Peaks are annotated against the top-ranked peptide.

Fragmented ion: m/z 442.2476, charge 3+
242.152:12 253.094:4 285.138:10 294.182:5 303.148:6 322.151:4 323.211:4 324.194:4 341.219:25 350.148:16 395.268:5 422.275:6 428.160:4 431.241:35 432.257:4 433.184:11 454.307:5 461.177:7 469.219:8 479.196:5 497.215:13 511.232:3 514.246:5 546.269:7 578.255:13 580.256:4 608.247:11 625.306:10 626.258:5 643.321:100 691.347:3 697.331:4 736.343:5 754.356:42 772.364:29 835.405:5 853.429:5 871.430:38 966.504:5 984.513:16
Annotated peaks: {"294.18": "y2 +FK", "431.24": "y3 +H", "546.27": "y4 +D", "643.32": "y5 +P", "772.36": "y6 +E", "871.43": "y7 +V", "984.51": "y8 +L", "242.15": "b2 +IQ", "341.22": "b3 +V", "454.31": "b4 +L", "625.31": "y5-H2O", "754.36": "y6-H2O", "853.43": "y7-H2O", "966.50": "y8-H2O", "323.21": "b3-H2O", "324.19": "b3-NH3", "253.09": "int(DH)", "350.15": "int(PDH)", "497.22": "int(PDHF)"}
Hits:
1) IQVLVEPDHFK	high, 99%
Modifications: none
Elemental formula: C62H97N15O17
Calculated monoisotopic mass: 1323.7187 Da
Precursor mass error: +1.7 ppm
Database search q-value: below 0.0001
Protein: Galectin-3 (LGALS3, P17931)
Neutral mass: 1323.721 Da

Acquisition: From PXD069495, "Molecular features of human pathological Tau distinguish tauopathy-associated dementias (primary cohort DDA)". The sample originates from Homo sapiens. Recorded for this sample: material: cerebral cortex; clinical group: Alzheimer disease; extract: sarkosyl-insoluble fraction. The proteins were cleaved with trypsin. MS/MS acquired on timsTOF Pro.